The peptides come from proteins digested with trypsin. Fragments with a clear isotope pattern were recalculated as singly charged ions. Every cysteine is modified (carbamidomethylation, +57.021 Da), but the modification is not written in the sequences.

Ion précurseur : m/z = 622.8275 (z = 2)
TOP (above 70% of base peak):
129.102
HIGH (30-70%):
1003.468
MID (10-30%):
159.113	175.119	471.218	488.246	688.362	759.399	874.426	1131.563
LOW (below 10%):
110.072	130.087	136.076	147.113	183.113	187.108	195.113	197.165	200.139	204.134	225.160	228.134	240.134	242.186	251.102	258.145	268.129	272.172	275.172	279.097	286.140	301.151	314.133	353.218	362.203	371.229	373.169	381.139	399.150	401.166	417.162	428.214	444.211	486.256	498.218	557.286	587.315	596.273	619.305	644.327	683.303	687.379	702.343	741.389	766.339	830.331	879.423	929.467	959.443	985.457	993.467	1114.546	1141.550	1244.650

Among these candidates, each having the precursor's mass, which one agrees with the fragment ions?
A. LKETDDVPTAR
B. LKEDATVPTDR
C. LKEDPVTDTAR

B - LKEDATVPTDR.

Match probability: 0.99
Peak annotations: 175.119 is y1, 225.160 is b2-NH3, 240.134 is internal KE-H2O, 242.186 is b2, 258.145 is internal KE, 314.133 is internal PTD, 353.218 is b3-H2O, 371.229 is b3, 373.169 is internal KED, 417.162 is internal EDAT, 444.211 is internal KEDA, 471.218 is y4-NH3, 486.256 is b4, 488.246 is y4, 587.315 is y5, 688.362 is y6, 741.389 is y7-H2O, 759.399 is y7, 874.426 is y8, 985.457 is y9-H2O, 1003.468 is y9, 1114.546 is y10-NH3, 1131.563 is y10, 1244.650 is parent